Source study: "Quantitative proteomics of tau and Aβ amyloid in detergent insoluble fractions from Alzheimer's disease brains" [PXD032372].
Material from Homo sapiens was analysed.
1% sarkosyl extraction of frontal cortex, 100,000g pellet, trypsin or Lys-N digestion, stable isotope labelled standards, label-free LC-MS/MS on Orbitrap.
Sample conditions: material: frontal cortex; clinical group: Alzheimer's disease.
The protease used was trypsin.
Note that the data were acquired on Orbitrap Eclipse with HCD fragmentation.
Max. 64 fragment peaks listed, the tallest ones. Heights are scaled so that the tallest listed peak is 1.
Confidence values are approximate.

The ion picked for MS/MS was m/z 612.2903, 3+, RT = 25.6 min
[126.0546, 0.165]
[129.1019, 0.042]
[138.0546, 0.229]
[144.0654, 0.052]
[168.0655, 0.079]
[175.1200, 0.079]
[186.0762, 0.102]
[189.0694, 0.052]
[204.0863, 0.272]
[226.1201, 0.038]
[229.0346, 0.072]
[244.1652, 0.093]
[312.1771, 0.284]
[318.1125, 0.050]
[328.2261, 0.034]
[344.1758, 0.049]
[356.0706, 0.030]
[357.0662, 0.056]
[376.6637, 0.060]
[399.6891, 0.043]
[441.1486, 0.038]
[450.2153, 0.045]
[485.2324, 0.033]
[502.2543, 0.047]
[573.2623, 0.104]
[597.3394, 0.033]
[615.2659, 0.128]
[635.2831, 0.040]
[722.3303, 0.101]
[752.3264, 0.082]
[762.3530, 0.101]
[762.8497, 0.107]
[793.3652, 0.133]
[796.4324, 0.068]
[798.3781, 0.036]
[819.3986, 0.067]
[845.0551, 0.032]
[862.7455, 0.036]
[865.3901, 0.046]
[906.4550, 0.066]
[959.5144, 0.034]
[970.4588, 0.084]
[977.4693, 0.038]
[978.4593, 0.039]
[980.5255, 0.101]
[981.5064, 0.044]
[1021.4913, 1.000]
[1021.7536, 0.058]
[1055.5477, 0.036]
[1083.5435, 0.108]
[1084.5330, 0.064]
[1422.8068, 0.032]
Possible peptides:
* ARDTEPQTALHGMDHR (99%)
Modifications: none | Calculated mass: 1833.8540 Da | Explained intensity: 27% | Cleavages seen: 8 of 15 | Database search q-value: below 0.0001 | Species: Homo sapiens | Stretches of unproven order: A1-E5, P6-Q7, G12-D14
Identified fragments: y1 at 175.1200, y2 at 312.1771, y5 at 615.2659, y6 at 752.3264, y6++ at 376.6637, b5 at 573.2623, b7 at 798.3781, b7++ at 399.6891, b8++ at 450.2153, b9 at 970.4588, b10 at 1083.5435, b14++ at 762.3530, a10 at 1055.5477, b14++ 13C at 762.8497